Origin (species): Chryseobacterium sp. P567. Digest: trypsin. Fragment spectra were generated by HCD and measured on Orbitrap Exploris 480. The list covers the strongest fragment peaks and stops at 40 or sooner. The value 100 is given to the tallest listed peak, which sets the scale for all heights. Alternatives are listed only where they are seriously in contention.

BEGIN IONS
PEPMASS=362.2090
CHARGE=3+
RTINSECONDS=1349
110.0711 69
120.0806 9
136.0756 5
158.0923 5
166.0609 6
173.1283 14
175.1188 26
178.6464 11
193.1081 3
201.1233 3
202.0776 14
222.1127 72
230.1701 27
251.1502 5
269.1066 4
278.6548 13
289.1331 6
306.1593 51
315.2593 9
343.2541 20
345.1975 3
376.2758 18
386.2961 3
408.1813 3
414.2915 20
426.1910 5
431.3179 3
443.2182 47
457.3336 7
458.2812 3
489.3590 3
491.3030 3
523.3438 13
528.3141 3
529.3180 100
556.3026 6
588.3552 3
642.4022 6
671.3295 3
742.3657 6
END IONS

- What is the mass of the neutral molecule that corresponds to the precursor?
  1083.605 Da, from (m/z − 1.00728) × 3.

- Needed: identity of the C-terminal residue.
  Arginine, R.

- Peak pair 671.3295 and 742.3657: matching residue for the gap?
  Here the gap is 71.0362, a match for alanine (A) with its residue mass of 71.0371.

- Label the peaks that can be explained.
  [(175.1188, "y1"), (306.1593, "y2"), (443.2182, "y3"), (222.1127, "y3^2"), (556.3026, "y4"), (278.6548, "y4^2"), (671.3295, "y5"), (742.3657, "y6"), (343.2541, "b1"), (414.2915, "b2"), (529.3180, "b3"), (642.4022, "b4"), (158.0923, "y1-NH3"), (289.1331, "y2-NH3"), (426.1910, "y3-NH3"), (315.2593, "a1"), (386.2961, "a2"), (251.1502, "internal IH"), (269.1066, "internal HM"), (110.0711, "immonium H"), (230.1701, "whole tag")]

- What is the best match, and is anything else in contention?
  #1 [+229.1629]-IADIHMR - 99%

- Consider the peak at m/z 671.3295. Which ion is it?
  That peak, m/z 671.3295, is y5: the last 5 residues (DIHMR), charge 1+.